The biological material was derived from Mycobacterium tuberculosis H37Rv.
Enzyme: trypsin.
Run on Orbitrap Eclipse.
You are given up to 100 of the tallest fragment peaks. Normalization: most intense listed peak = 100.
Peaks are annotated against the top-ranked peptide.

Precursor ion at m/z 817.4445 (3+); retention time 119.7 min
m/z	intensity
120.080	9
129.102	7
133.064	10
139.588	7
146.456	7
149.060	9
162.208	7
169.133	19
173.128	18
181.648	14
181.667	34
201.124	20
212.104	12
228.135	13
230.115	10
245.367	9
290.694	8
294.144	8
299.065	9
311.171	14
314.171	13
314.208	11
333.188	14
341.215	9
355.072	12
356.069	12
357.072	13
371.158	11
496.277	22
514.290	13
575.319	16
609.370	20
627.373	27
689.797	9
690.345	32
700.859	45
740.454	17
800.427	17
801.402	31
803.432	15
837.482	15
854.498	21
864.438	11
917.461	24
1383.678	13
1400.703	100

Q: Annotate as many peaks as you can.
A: y13 1400.703, y13++ 700.859, y6 690.345, b6 627.373, y8 917.461, b5-H2O 496.277, b8 854.498, b2 201.124, b6-H2O 609.370, a2 173.128, b7 740.454, y5 575.319, b8-NH3 837.482, y7 803.432, y3 333.188, NPV internal 311.171, b5 514.290, LEA internal 314.171, LN internal 228.135, y13-NH3 1383.678, NP internal 212.104, PTGD internal 371.158, b3 314.208

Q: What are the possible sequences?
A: SLLEALLNPVPTGDLNLDEIASR
How sure: confident, 99%

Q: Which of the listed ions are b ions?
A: b2, b3, b5, b6, b7 and b8.

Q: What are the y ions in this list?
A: y3, y5, y6, y7, y8 and y13.

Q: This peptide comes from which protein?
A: Conserved ATPase (Rv0435c, P96281), residues 378 to 400.